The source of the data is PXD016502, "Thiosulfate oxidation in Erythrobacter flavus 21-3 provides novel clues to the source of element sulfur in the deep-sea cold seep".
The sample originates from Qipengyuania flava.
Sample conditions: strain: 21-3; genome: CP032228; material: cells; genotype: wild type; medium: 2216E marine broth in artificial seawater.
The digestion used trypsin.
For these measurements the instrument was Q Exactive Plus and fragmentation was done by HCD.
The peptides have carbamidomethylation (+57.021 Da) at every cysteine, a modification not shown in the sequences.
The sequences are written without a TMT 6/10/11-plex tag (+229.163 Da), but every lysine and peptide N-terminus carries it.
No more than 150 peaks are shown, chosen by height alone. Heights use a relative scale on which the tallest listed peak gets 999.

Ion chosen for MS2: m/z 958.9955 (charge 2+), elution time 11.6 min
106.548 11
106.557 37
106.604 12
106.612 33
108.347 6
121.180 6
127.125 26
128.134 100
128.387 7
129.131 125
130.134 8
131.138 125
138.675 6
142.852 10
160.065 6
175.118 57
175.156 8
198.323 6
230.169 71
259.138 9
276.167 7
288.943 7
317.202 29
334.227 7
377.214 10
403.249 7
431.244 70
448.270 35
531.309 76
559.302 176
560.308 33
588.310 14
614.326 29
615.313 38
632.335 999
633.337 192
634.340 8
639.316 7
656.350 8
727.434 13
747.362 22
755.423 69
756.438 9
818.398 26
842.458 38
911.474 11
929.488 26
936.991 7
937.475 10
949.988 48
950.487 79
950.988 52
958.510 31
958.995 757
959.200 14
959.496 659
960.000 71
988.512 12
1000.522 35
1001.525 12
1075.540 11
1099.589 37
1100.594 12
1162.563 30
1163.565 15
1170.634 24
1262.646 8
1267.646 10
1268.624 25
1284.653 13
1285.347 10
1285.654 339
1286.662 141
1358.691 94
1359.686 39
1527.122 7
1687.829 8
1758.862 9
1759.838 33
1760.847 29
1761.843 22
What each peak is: y6 632.335; precursor++ 958.995; precursor++ iso1 959.496; b11 1285.654; y6 iso1 633.337; b3 559.302; b11 iso1 1286.662; reporter ion 131.138; reporter ion 129.131; reporter ion 128.134; y14 1358.691; precursor-NH3++ 950.487; a3 531.309; tag ion 230.169; precursor++ iso2 960.000; b2 431.244; b5 755.423; y1 175.118; precursor-NH3++ iso1 950.988; precursor-H2O++ 949.988; y14 iso1 1359.686; y6-NH3 615.313; b6 842.458; b9 1099.589; b8 1000.522; b3 iso1 560.308; y12 1162.563; b1 317.202; y6-H2O 614.326; b7 929.488; y8 818.398; reporter ion 127.125; b11-NH3 1268.624; b10 1170.634; y7 747.362; y12 iso1 1163.565; a5 727.434; y10 988.512; b9 iso1 1100.594; b8 iso1 1001.525; y11 1075.540; b7-H2O 911.474; b11-H2O 1267.646; y3 377.214; y2-NH3 259.138; b4 656.350; reporter ion 130.134; y6 iso2 634.340; y2 276.167; a2 403.249
Likeliest peptide: SNQPVSSAVADPSATTR
Estimated confidence: near certain, 99%
Also possible: none found
Chemical formula: C76[13C]4H134N23[15N]O30 | Precursor mass error: -2.0 ppm | Share of listed intensity explained: 92% | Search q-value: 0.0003 | Order not fixed by the main ion series: P12-A14